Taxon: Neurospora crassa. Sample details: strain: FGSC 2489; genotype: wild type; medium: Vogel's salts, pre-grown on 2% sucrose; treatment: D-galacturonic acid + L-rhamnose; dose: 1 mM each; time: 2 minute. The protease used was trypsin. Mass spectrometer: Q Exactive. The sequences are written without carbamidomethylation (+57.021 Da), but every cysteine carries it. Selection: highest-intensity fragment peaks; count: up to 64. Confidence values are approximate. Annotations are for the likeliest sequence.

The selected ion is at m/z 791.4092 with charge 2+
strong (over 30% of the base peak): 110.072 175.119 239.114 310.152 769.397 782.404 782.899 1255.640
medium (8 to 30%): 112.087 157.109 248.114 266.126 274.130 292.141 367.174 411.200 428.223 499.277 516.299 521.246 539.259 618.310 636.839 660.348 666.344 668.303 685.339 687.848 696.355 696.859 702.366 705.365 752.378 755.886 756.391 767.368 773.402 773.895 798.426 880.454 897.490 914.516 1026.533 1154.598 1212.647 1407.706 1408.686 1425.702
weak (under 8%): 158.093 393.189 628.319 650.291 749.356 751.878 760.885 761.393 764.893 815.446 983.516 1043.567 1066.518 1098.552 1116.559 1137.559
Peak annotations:
| m/z | ion |
|---|---|
| 175.119 | y1 |
| 516.299 | y4 |
| 702.366 | y6 |
| 815.446 | y7 |
| 914.516 | y8 |
| 1043.567 | y9 |
| 636.839 | y11^2 |
| 705.365 | y12^2 |
| 755.886 | y13^2 |
| 310.152 | b3 |
| 411.200 | b4 |
| 539.259 | b5 |
| 668.303 | b6 |
| 767.368 | b7 |
| 880.454 | b8 |
| 1066.518 | b10 |
| 1407.706 | b13 |
| 157.109 | y1-H2O |
| 158.093 | y1-NH3 |
| 499.277 | y4-NH3 |
| 628.319 | y5-NH3 |
| 685.339 | y6-NH3 |
| 798.426 | y7-NH3 |
| 897.490 | y8-NH3 |
| 1026.533 | y9-NH3 |
| 1154.598 | y10-NH3 |
| 1255.640 | y11-NH3 |
| 696.355 | y12-H2O^2 |
| 696.859 | y12-NH3^2 |
| 292.141 | b3-H2O |
| 393.189 | b4-H2O |
| 521.246 | b5-H2O |
| 650.291 | b6-H2O |
| 749.356 | b7-H2O |
| 782.404 | parent-H2O^2 |
| 782.899 | parent-NH3^2 |
| 239.114 | int. TH |
| 367.174 | int. HTQ |
| 110.072 | imm(H) |
| 112.087 | imm(R-NH3) |
| 756.391 | y13^2 13C |
Top candidate: ATHTQEVLGEQGRR [almost certain, 99%]
Modifications: none | Matched intensity: 77% | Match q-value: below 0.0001 | Protein: 40S ribosomal protein S3 (crp-10, Q7RV52) | Species: Neurospora crassa | Neutral mass: 1580.804 Da